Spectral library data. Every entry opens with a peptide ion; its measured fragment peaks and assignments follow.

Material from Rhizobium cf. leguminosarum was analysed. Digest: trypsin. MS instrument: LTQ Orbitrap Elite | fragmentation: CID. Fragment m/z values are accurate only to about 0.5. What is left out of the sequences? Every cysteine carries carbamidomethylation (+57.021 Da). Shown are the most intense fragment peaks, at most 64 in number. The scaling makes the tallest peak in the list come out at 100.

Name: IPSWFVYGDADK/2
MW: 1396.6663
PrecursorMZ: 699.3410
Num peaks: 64
243.9 4
303.9 4
333.0 6 y3+
370.9 4
375.0 4
417.1 4
456.0 6
484.1 6 b4+
490.0 7
505.0 10 y5+
517.2 8
518.1 15
566.6 6
567.1 6
570.2 6
575.0 4
575.6 12
576.0 7
578.0 7
585.1 13
585.7 6
603.1 13
604.0 5
617.2 8
630.2 8
631.2 4 b5+
642.7 100 y11++
643.1 69
665.2 12
666.3 8
668.1 24 y6+
669.0 6 y6+ isotope
681.2 12
686.1 5
689.1 10
689.7 65
690.2 45 p-H2O++
732.0 6
743.3 4
767.2 22 y7+
768.3 9 y7+ isotope
780.3 5
794.3 23
795.3 10
799.2 4
801.3 4
907.4 4
914.3 36 y8+
915.3 15 y8+ isotope
927.2 5
971.4 7
1022.3 9
1023.4 4
1042.3 4
1065.3 7 b9+
1070.5 4
1100.4 12 y9+
1101.3 7 y9+ isotope
1155.5 5
1187.4 25 y10+
1188.4 17 y10+ isotope
1251.4 6 b11+
1284.4 6 y11+
1285.5 6
Probability correct: 0.99

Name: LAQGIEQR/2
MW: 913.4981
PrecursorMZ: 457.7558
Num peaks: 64
157.0 7
174.9 4 y1+
182.8 1
184.9 13 b2+
185.9 2
199.8 3
203.0 1
281.9 3
284.9 3
303.0 15 y2+
303.8 2
308.0 2
313.0 13 b3+
341.9 2
348.5 2
355.0 3
356.5 29 y6-H2O++
357.0 21
365.5 100 y6++
370.0 6 b4+
371.0 1 b4+ isotope
372.1 2
381.1 2
392.6 1
397.9 2
401.1 12 y7++
411.0 2
413.2 1
414.0 1
416.0 1
423.2 2
432.1 29 y3+
433.0 6 y3+ isotope
439.0 1
440.1 5
441.2 4
445.3 2
448.7 14 p-H2O++
449.1 22
466.2 2 b5-NH3+
483.2 12 b5+
484.1 3 b5+ isotope
505.1 1
545.2 9 y4+
546.1 4 y4+ isotope
559.8 1
579.7 2
580.0 1
594.2 2 b6-H2O+
602.2 67 y5+
603.2 13 y5+ isotope
612.1 7 b6+
618.1 2
630.3 1
643.3 1
713.2 5 y6-NH3+
714.2 6
715.3 3
727.2 1
730.3 27 y6+
731.3 11 y6+ isotope
740.2 3 b7+
801.2 5 y7+
802.4 2
Probability correct: 0.99

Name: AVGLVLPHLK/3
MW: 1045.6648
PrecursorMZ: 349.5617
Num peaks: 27
142.9 9 a2+
146.8 2
170.9 9 b2+
234.0 5
235.0 2
270.9 1
271.8 5
304.0 2
304.3 1
321.0 2
322.0 1
325.8 2
328.9 1
330.9 4
331.9 6
340.5 1
353.4 1
383.1 1
410.1 2
438.0 1
438.7 100 y8++
488.2 2
494.2 4 y4+
495.2 1 y4+ isotope
607.2 1
706.4 3 y6+
707.3 1 y6+ isotope
Probability correct: 0.99

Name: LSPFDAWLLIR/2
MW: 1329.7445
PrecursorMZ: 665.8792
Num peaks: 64
287.9 2
360.1 1
401.2 2 y3+
514.3 2 y4+
551.2 1
552.2 2
553.1 2
565.8 100 y9++
566.2 23
567.2 1
573.4 2
592.2 1
595.8 1
609.3 5 y10++
609.7 3
620.2 2
621.4 1
622.3 1
631.2 2
635.5 1
637.4 2
638.2 2
647.3 5
648.2 6
649.3 1
654.1 1
656.8 7 p-H2O++
657.2 3
700.4 4 y5+
726.8 1
739.8 2
740.3 1
756.4 1
771.4 2
783.8 1
784.4 1
796.4 2
817.3 1
824.9 2
825.5 1
833.9 1
840.9 1
849.4 4
849.8 1
859.4 2
868.4 14 y7-H2O+
876.5 2
885.3 2
886.4 3 y7+
897.9 1
904.9 2
911.9 2
912.4 1
913.9 4
914.4 1
926.0 1
930.4 2 b8+
942.0 2
1033.5 1
1043.5 2
1044.5 1
1130.6 6 y9+
1131.6 1 y9+ isotope
1156.5 1
Probability correct: 0.99